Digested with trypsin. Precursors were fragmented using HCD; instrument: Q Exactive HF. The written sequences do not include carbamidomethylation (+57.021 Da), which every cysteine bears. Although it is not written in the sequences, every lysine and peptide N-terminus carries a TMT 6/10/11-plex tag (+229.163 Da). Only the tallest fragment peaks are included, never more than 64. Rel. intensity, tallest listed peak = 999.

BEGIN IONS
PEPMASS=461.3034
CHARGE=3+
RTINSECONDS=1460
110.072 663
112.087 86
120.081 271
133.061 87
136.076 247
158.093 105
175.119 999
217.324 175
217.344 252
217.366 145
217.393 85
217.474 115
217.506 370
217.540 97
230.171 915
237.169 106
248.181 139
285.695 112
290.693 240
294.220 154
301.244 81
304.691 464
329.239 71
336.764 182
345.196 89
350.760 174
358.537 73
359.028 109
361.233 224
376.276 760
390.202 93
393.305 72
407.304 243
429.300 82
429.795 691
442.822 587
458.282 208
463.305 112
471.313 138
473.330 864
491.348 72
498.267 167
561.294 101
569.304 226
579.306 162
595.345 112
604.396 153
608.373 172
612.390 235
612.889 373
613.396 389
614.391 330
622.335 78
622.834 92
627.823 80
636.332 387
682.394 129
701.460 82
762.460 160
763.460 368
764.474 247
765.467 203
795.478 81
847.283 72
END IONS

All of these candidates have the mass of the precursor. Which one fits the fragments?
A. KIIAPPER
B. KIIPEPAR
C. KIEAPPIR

Choice A (KIIAPPER).

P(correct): 99%
Identified fragments:
175.12 → y1
498.27 → y4
569.30 → y5
682.39 → y6
795.48 → y7
294.22 → b1^2+
350.76 → b2^2+
407.30 → b3^2+
442.82 → b4^2+
491.35 → b5^2+
604.40 → b7^2+
158.09 → y1-17
112.09 → immonium R-17
230.17 → cleaved tag